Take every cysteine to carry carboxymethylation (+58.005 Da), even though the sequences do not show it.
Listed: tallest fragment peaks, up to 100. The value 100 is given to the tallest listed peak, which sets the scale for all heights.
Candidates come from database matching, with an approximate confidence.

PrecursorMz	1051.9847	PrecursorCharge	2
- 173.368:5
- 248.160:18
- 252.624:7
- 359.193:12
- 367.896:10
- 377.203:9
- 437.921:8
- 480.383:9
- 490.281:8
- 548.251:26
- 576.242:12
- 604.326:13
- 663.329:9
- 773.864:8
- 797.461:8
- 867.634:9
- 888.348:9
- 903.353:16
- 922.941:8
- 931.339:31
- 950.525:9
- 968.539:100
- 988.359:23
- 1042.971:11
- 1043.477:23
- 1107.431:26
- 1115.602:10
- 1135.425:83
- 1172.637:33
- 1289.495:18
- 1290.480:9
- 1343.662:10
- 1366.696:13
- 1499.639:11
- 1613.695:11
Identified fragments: y2 +TK = 248.160, y3 +E = 377.203, y4 +I = 490.281, y5 +N = 604.326, y9 = 968.539, y10 +F = 1115.602, y11 +G = 1172.637, y13 +GH = 1366.696, y17++ = 922.941, b5 = 576.242, b8 +CGH = 931.339, b9 +G = 988.359, b10 +F = 1135.425, b12 +PG = 1289.495, b14 +PL = 1499.639, b15 +N = 1613.695, y3-H2O = 359.193, y9-H2O = 950.525, a5 = 548.251, a10 = 1107.431, p-H2O++ = 1042.971, p-NH3++ = 1043.477
Candidate peptides:
1. (-17.03)-QFGPYCGHGFPGPLNIETK (high)
Modifications: cyclisation to pyroglutamate on the N-terminus; Elemental formula: C97H135N23O28S; Theoretical neutral mass: 2101.9568 Da; Error: -0.9 ppm; Intensity explained: 82%; Bonds covered: 11 of 18; Protein's organism: Homo sapiens; Precursor neutral mass: 2101.955 Da

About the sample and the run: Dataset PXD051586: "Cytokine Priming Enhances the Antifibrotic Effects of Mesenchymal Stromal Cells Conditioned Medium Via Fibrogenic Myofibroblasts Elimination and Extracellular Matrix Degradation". Sample origin: Homo sapiens. Proteins were digested with trypsin. For these measurements the instrument was Orbitrap Fusion.